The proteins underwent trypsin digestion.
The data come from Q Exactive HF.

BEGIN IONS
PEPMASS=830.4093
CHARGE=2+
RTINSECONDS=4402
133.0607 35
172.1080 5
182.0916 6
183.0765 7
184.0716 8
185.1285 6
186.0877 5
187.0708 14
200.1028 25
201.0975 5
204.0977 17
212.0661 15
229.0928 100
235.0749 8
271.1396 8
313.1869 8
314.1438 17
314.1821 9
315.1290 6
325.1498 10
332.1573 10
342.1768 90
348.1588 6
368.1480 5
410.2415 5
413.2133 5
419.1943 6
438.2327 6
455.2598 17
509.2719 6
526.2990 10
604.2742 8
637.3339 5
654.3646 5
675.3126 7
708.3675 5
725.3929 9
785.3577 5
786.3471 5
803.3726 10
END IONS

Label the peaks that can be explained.
133.0607 (y_1), 172.1080 (AQ-CO internal), 185.1285 (LA internal), 186.0877 (y_2-H2O), 187.0708 (y_2-NH3), 200.1028 (AQ internal), 201.0975 (a_2), 204.0977 (y_2), 212.0661 (b_2-NH3), 229.0928 (b_2), 235.0749 (SM[+15.9949] internal), 271.1396 (AQA internal), 313.1869 (LAQ internal), 314.1438 (y_3-H2O), 314.1821 (a_3), 315.1290 (y_3-NH3), 325.1498 (b_3-NH3), 332.1573 (y_3), 342.1768 (b_3), 348.1588 (SM[+15.9949]L internal), 419.1943 (SM[+15.9949]LA internal), 438.2327 (b_4-NH3), 455.2598 (b_4), 509.2719 (b_5-NH3), 526.2990 (b_5), 637.3339 (b_6-NH3), 708.3675 (b_7-NH3), 725.3929 (b_7)

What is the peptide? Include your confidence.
{"NNILAQAGQSM[+15.9949]LAQAN": "99%"}

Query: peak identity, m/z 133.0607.
m/z 133.0607 is assigned as y_1, that is, the last residue (N), charge 1+.